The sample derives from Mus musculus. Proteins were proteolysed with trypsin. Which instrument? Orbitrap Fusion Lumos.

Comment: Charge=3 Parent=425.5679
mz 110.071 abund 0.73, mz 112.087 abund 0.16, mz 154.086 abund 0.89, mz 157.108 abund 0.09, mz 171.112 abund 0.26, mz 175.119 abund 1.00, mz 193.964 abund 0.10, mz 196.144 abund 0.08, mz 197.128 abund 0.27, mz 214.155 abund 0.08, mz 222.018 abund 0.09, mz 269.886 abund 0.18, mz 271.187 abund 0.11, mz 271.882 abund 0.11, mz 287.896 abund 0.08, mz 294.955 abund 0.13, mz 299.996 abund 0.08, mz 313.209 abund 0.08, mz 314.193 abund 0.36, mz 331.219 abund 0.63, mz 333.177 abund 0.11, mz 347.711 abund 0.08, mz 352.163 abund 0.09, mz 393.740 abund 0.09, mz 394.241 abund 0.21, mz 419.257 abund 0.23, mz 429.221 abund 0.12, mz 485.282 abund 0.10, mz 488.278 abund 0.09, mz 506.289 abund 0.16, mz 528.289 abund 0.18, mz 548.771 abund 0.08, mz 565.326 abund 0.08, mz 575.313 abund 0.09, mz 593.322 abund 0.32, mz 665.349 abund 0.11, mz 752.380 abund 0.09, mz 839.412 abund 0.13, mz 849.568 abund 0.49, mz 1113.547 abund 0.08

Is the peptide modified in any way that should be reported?
The answer is yes: a TMTpro tag on the N-terminus.

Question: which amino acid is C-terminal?
Arginine, symbol R.

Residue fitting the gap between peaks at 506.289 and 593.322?
For a gap of 87.033, the match is serine (S), with residue mass 87.032.

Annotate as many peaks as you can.
175.119 (y1 +R), 331.219 (y2 +R), 419.257 (b1 +(+304.21)-N), 506.289 (b2 +S), 593.322 (b3 +S), 157.108 (y1-H2O), 313.209 (y2-H2O), 314.193 (y2-NH3), 429.221 (y3-NH3), 528.289 (y4-NH3), 665.349 (y5-NH3), 333.177 (y5-NH3²⁺), 752.380 (y6-NH3), 839.412 (y7-NH3), 488.278 (b2-H2O), 575.313 (b3-H2O), 565.326 (a3), 352.163 (int(HVD)), 110.071 (immonium H), 112.087 (immonium R-NH3)

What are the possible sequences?
(+304.21)-NSSHVDRR
Confidence: 0.99

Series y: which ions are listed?
y1 and y2.

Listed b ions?
b1, b2 and b3.